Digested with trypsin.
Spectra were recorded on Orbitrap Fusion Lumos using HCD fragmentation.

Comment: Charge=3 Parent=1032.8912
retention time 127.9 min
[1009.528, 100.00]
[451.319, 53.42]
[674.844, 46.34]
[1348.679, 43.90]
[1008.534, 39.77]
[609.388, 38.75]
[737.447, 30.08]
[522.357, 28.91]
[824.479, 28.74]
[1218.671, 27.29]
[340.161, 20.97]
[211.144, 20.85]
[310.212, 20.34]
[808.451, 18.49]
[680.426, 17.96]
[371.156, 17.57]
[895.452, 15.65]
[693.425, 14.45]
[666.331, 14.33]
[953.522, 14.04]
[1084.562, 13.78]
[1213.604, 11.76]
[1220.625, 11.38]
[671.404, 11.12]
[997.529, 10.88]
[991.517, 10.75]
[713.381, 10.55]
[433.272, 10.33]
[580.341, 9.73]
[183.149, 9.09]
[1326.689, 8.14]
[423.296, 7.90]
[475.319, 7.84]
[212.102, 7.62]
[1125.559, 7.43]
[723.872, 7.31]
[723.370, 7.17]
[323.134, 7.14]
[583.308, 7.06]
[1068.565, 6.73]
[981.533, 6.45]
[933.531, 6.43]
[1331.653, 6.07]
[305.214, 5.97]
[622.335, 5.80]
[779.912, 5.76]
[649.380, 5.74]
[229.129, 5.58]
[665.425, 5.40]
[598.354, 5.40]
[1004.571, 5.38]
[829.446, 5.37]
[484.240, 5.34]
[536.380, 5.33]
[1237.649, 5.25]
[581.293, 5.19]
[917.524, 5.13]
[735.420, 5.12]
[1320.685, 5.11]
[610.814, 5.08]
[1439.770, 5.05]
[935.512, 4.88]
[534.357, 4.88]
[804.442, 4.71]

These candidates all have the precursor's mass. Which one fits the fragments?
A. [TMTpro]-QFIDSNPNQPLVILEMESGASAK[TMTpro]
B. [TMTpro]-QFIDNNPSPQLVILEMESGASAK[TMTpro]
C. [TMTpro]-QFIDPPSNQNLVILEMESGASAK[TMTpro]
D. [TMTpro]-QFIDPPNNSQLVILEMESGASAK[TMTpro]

A, that is, [TMTpro]-QFIDSNPNQPLVILEMESGASAK[TMTpro].

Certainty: confident, 99%
Fragment annotation: [(451.32, "y1"), (522.36, "y2"), (609.39, "y3"), (680.43, "y4"), (737.45, "y5"), (824.48, "y6"), (953.52, "y7"), (1084.56, "y8"), (1213.60, "y9"), (1326.69, "y10"), (1439.77, "y11"), (433.27, "b1"), (580.34, "b2"), (693.43, "b3"), (808.45, "b4"), (1009.53, "b6"), (1220.63, "b8"), (1348.68, "b9"), (935.51, "y7-18"), (991.52, "b6-18"), (1331.65, "b9-17"), (665.43, "a3"), (981.53, "a6"), (1320.69, "a9"), (183.15, "PL-28 internal"), (211.14, "PL internal"), (212.10, "NP internal"), (310.21, "PLV internal"), (340.16, "PNQ internal"), (423.30, "PLVI internal"), (536.38, "PLVIL internal"), (305.21, "intact tag")]